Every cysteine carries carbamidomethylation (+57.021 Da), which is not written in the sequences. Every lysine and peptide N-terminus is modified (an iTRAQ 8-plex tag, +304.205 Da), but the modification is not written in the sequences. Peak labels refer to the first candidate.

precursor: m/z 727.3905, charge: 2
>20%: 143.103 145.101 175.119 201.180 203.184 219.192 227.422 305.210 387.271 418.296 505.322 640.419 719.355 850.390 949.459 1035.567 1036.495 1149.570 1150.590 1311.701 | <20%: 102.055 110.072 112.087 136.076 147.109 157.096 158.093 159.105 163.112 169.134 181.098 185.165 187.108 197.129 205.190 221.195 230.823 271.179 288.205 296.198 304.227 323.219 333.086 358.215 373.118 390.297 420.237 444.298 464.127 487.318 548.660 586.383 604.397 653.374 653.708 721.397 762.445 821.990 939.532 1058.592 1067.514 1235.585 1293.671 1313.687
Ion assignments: 175.119 y1+, 288.205 y2+, 387.271 y3+, 719.355 y6+, 850.390 y7+, 949.459 y8+, 1036.495 y9+, 418.296 b1+, 505.322 b2+, 604.397 b3+, 1067.514 b7+, 158.093 y1-NH3+, 271.179 y2-NH3+, 487.318 b2-H2O+, 586.383 b3-H2O+, 390.297 a1+, 333.086 internal GCD, 464.127 internal MGCD, 112.087 imm. R-NH3, 305.210 tag ion
Peptide call: LSVMGCDVLR
ID confidence: 99%
Competing matches: -
Modified residues: only the fixed ones | Calculated monoisotopic mass: 1452.7736 Da | Error: -4.9 ppm | Order taken from the database: G5-D7

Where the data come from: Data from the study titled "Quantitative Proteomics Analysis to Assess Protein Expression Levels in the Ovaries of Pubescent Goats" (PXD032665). Organism(s): Capra hircus. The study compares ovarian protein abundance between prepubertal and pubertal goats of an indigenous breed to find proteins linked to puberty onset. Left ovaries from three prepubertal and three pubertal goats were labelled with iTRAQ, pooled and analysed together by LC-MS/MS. The sample: strain: Anhui white goat; material: ovary; itraq mix: prepubertal and pubertal ovaries. Enzymatic digestion was performed using trypsin. Measurements were performed with Q Exactive HF as the instrument.